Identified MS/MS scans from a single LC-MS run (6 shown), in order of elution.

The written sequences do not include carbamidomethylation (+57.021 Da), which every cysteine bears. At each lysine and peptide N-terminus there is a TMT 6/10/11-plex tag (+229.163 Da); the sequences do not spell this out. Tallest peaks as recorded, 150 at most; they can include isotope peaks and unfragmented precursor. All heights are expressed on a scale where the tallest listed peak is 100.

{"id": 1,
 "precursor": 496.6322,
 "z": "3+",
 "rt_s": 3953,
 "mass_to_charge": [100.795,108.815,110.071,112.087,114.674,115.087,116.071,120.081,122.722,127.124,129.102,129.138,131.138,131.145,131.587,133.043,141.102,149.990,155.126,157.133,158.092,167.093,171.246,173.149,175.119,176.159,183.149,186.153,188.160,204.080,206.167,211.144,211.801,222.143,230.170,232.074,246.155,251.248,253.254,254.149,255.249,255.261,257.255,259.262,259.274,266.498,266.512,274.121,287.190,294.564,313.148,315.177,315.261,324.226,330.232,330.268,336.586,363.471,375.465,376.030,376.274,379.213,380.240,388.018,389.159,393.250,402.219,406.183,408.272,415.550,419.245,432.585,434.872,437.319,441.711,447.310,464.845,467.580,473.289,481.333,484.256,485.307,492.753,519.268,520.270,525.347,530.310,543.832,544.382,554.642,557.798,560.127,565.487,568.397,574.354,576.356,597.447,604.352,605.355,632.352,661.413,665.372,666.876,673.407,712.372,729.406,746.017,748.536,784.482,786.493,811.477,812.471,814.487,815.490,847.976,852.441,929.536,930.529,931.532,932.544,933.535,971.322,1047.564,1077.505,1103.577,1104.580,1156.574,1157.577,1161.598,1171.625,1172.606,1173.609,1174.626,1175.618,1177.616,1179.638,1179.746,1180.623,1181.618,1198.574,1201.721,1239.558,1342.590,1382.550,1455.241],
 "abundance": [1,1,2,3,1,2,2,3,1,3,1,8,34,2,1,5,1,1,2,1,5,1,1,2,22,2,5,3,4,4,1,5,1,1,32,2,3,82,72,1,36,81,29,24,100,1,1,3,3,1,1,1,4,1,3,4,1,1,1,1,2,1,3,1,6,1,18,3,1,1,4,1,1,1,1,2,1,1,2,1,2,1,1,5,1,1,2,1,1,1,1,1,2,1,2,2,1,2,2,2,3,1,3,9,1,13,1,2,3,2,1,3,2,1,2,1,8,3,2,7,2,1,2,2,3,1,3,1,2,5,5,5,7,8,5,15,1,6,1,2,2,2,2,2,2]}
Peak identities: 131.138 reporter, 230.170 whole tag, 175.119 y(1), 402.219 b(2), 729.406 y(6), 129.138 reporter, 389.159 y(3)-NH3, 158.092 y(1)-NH3, 133.043 Imm-C(cam), 519.268 y(4), 112.087 Imm-R-NH3, 246.155 y(2), 380.240 b(3)^2+, 406.183 y(3), 127.124 reporter, 287.190 b(1), 632.352 y(5), 131.145 reporter, 712.372 y(6)-NH3, 485.307 b(5)^2+, 543.832 y(7)^2+, 520.270 y(4) iso1
Proposed peptide: GDKPIICAR, 90%
Mods: only the fixed ones; Chemical formula: C59[13C]8H116N16[15N]2O17S; Intensity explained: 20%; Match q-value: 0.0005; Source protein: Protein disulfide-isomerase (MGAL_10B041861, A0A8B6G1S8)

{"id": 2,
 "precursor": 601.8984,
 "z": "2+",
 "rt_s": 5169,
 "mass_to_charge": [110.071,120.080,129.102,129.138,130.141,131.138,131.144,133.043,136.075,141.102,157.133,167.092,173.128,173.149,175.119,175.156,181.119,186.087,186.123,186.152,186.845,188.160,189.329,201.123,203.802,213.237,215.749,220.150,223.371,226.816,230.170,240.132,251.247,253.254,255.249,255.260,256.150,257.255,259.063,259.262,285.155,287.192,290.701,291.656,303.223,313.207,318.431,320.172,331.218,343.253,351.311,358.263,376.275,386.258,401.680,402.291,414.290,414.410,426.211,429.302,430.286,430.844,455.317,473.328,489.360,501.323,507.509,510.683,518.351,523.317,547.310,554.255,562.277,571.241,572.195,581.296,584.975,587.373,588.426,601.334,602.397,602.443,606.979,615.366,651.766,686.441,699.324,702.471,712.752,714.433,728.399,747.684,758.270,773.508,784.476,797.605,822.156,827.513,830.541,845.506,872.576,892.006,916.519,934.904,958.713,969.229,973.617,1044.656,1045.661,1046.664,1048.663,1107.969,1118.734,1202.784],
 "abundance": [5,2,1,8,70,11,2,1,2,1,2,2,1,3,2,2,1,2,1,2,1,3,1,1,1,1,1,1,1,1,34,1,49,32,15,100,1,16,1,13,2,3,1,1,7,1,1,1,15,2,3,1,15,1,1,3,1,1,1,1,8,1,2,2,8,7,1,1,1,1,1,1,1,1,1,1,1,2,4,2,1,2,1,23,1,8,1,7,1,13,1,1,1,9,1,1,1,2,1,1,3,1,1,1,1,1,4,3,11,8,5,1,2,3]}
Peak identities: 130.141 reporter, 230.170 whole tag, 615.366 b(4), 331.218 b(1), 376.275 y(1), 714.433 b(5), 131.138 reporter, 773.508 y(5), 686.441 a(5), 129.138 reporter, 430.286 b(2), 489.360 y(2), 702.471 y(4), 501.323 b(3), 303.223 a(1), 588.426 y(3), 872.576 y(6), 402.291 a(2), 1202.784 precursor, 131.144 reporter, 587.373 a(4), 473.328 a(3), 285.155 int. VAN, 827.513 b(6), 358.263 y(1)-H2O
Proposed peptide: TVANVIK, 98%
Mods: only the fixed ones; Chemical formula: C49[13C]8H101N11[15N]2O14; Intensity explained: 42%; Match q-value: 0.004; Source protein: T-complex protein 1 subunit epsilon (MGAL_10B076912, A0A8B6BGH3)

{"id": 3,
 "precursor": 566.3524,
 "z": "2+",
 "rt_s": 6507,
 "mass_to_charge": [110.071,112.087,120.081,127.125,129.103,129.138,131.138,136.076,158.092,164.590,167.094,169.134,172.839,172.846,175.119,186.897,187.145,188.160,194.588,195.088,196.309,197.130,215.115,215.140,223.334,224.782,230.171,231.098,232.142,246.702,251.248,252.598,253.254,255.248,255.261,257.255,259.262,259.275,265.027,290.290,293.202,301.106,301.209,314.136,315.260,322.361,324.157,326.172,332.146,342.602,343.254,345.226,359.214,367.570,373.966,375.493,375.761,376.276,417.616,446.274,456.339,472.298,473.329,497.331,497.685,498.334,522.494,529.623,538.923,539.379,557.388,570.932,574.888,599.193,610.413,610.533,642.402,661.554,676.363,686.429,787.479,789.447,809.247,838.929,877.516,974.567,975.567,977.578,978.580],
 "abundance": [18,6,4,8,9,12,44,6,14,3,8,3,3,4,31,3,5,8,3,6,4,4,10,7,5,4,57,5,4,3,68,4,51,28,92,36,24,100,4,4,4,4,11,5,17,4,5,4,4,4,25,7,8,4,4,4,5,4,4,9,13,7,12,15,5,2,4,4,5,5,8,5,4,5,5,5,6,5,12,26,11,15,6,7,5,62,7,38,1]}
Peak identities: 230.171 whole tag, 131.138 reporter, 175.119 y(1), 686.429 b(4), 343.254 b(1), 315.260 a(1), 789.447 y(7), 158.092 y(1)-NH3, 456.339 b(2), 129.138 reporter, 676.363 y(6), 787.479 b(5), 215.115 y(2)-NH3, 446.274 y(4), 557.388 b(3), 127.125 reporter, 345.226 y(3), 112.087 Imm-R-NH3, 539.379 b(3)-H2O, 232.142 y(2)
Proposed peptide: LLTETLGR, 99%
Mods: only the fixed ones; Chemical formula: C47[13C]4H91N12[15N]O15; Intensity explained: 29%; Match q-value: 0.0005; Source protein: Cleavage and polyadenylation specificity factor subunit 5 (MGAL_10B010770, A0A8B6C639)

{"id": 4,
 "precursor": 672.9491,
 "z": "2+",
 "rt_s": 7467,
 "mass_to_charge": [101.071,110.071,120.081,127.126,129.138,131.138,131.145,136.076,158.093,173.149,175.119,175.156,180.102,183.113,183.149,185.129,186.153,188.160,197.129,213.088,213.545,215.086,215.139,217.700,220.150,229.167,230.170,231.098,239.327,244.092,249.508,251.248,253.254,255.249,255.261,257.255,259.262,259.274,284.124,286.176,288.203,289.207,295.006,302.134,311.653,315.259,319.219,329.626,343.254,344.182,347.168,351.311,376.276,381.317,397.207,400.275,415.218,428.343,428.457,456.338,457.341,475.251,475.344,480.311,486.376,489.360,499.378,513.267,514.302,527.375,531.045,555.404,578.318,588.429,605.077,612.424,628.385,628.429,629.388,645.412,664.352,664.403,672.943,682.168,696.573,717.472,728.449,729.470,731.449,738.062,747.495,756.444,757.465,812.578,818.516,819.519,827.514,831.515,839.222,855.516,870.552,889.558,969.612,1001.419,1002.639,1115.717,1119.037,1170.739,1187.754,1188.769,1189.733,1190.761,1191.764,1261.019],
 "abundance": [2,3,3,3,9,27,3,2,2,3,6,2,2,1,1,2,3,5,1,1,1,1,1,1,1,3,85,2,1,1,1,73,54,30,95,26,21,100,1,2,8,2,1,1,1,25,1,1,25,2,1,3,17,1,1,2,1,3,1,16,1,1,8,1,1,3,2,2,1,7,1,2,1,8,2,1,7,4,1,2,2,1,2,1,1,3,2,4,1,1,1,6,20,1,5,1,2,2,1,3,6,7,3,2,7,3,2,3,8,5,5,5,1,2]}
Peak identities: 230.170 whole tag, 131.138 reporter, 315.259 a(1), 343.254 b(1), 757.465 b(5), 376.276 y(1), 456.338 b(2), 129.138 reporter, 588.429 y(3), 475.344 y(2), 889.558 y(6), 1002.639 y(7), 527.375 b(3), 870.552 b(6), 818.516 y(5), 628.429 b(4), 729.470 a(5), 127.126 reporter, 717.472 y(4), 428.343 a(2), 131.145 reporter, 969.612 b(7), 672.943 precursor^2+, 344.182 int. TEI, 286.176 int. LAT, 499.378 a(3), 284.124 int. ATE-H2O, 415.218 int. LATE, 302.134 int. ATE, 819.519 y(5) iso1, 457.341 b(2) iso1
Proposed peptide: ILATEIVK, 99%
Mods: only the fixed ones; Chemical formula: C57[13C]8H115N11[15N]2O16; Intensity explained: 35%; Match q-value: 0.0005; Source protein: Charged multivesicular body protein 3 (MGAL_10B085730, A0A8B6DAR3)

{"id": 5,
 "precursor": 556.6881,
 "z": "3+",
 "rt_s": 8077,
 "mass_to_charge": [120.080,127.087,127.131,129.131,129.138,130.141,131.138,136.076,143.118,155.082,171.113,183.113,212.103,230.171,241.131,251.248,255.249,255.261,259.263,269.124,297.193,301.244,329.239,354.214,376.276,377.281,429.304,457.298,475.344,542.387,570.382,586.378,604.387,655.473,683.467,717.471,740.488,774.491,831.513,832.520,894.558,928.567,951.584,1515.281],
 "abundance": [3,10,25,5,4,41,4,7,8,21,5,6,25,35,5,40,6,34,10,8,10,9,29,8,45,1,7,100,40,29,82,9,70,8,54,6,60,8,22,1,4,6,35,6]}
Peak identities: 457.298 b(2), 570.382 b(3), 604.387 y(3), 740.488 b(5), 683.467 b(4), 376.276 y(1), 130.141 reporter, 475.344 y(2), 230.171 whole tag, 951.584 b(8), 329.239 b(1), 542.387 a(3), 212.103 int. GPG, 127.131 reporter, 831.513 y(6), 155.082 int. GP, 127.087 int. GP-CO, 301.244 a(1), 586.378 y(3)-H2O, 774.491 y(5), 655.473 a(4), 143.118 int. IG-CO, 269.124 int. GPGG, 429.304 a(2), 928.567 y(7), 717.471 y(4), 129.131 reporter, 171.113 int. IG, 894.558 b(7), 131.138 reporter, 129.138 reporter, 832.520 y(6) iso1, 377.281 y(1) iso1
Proposed peptide: VQIIGPGGIEVK, 99%
Mods: only the fixed ones; Chemical formula: C71[13C]8H136N16[15N]2O20; Intensity explained: 86%; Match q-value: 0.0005; Source protein: Calponin-homology (CH) domain-containing protein (MGAL_10B092334B, A0A8B6CEG0)

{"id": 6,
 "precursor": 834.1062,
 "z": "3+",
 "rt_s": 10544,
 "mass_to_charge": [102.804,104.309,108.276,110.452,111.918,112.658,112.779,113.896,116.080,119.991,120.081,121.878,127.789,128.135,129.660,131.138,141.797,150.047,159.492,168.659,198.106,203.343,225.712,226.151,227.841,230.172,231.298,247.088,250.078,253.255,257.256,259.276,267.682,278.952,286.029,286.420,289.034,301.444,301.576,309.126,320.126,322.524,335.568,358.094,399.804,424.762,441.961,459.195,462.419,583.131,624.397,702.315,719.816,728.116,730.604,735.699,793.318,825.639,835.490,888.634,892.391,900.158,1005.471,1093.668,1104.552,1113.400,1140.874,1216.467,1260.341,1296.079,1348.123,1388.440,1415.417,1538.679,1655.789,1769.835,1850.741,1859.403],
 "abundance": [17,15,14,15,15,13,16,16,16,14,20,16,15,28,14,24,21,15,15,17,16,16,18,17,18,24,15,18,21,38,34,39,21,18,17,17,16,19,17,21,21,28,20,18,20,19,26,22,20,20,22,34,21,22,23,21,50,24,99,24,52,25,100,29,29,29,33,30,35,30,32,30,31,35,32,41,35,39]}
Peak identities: 1005.471 b(7), 892.391 b(6), 793.318 b(5), 1104.552 b(8), 128.135 reporter, 131.138 reporter, 230.172 whole tag, 624.397 y(3), 120.081 Imm-F
Proposed peptide: GADCCVLVFDVTVPNTFK, 90%
Mods: only the fixed ones; Chemical formula: C106[13C]8H180N24[15N]2O32S2; Intensity explained: 18%; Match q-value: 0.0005; Source protein: Ras-related protein Rab-7A (MGAL_10B050354, A0A8B6GX49)

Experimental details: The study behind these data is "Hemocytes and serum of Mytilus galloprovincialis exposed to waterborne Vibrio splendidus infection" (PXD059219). Species of origin: Mytilus galloprovincialis. The peptides come from proteins digested with trypsin. Instrument of acquisition: LTQ Orbitrap Elite.